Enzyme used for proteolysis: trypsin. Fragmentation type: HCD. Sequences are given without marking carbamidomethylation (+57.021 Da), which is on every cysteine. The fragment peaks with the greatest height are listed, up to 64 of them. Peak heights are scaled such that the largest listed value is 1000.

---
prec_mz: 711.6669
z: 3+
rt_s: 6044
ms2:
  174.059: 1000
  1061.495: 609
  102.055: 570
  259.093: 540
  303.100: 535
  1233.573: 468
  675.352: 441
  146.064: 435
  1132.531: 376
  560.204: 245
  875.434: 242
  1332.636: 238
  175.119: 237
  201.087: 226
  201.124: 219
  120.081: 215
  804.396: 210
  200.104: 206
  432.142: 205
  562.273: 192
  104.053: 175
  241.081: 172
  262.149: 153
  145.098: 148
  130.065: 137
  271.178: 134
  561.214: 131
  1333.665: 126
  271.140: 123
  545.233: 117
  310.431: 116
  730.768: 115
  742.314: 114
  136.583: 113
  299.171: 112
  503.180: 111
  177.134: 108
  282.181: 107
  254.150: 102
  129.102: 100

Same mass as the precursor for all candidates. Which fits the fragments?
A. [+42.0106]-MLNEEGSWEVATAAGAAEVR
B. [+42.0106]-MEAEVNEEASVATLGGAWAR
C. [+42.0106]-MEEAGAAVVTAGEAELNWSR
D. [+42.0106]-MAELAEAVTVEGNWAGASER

Choose C, [+42.0106]-MEEAGAAVVTAGEAELNWSR.

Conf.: 99%
Explained peaks: 102.055 (immonium E); 104.053 (immonium M); 146.064 (a1); 174.059 (b1); 175.119 (y1); 200.104 (int AGA); 201.087 (int EA); 201.124 (int VT); 241.081 (int EE-H2O); 259.093 (int EE); 262.149 (y2); 271.140 (int AGAA); 299.171 (int GAAV); 303.100 (b2); 432.142 (b3); 503.180 (b4); 560.204 (b5); 562.273 (y4); 675.352 (y5); 804.396 (y6); 875.434 (y7); 1061.495 (y9); 1132.531 (y10); 1233.573 (y11); 1332.636 (y12)